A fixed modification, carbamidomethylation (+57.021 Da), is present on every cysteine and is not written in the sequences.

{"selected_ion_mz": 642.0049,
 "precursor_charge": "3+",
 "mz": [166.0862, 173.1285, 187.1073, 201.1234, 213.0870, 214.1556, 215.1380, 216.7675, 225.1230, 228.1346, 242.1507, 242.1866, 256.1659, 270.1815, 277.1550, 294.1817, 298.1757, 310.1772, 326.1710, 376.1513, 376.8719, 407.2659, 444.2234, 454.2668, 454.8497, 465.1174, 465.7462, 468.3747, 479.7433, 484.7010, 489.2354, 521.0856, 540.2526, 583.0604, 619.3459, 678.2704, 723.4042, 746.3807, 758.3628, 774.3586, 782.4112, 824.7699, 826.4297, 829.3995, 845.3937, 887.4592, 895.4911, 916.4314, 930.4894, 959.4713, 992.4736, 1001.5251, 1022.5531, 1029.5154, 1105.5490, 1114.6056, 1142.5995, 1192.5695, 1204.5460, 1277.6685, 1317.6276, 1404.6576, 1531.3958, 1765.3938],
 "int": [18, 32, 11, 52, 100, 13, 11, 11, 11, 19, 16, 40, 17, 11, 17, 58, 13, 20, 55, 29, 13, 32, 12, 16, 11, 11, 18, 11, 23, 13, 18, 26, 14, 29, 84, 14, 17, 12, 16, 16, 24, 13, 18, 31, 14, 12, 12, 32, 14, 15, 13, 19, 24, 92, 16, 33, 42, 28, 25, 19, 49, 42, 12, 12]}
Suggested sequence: LSICREQAALYPDIKF
Confidence: 0.99
Calculated monoisotopic mass: 1922.9924 Da
Precursor error: +0.2 ppm
Cleavages seen: 9 of 15
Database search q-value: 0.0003
Source protein: Probable isocitrate dehydrogenase [NAD] subunit alpha, mitochondrial (idha-1, Q93714)
Location: 205-220
Protein's organism: Caenorhabditis elegans
Observed mass: 1922.993 Da
Fragment annotation: 1029.5154 b9+, 619.3459 y5+, 294.1817 y2+, 326.1710 internal PDI, 201.1234 b2+, 1142.5995 b10+, 1114.6056 a10+, 407.2659 y3+, 173.1285 a2+, 376.1513 internal YPD, 782.4112 y6+, 479.7433 b8++, 310.1772 y5++, 1001.5251 a9+, 166.0862 y1+, 489.2354 internal LYPD, 277.1550 y2-NH3+, 256.1659 internal AAL, 454.2668 internal PDIK, 895.4911 y7+, 444.2234 b7++

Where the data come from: Sample organism: Caenorhabditis elegans. Sample details: strain: syp-4::ha(ie29); gfp::cosa-1(meIs8); genotype: HA-tagged SYP-4, GFP-tagged COSA-1; material: meiotic nuclei from germline; time: young adult (48 hours after L1); medium: peptone-enriched nematode growth medium with E. coli OP50; treatment: bait: anti-HA antibody (SYP-4::HA); extract: anti-HA immunoprecipitation, in-gel digestion. Digestion: chymotrypsin.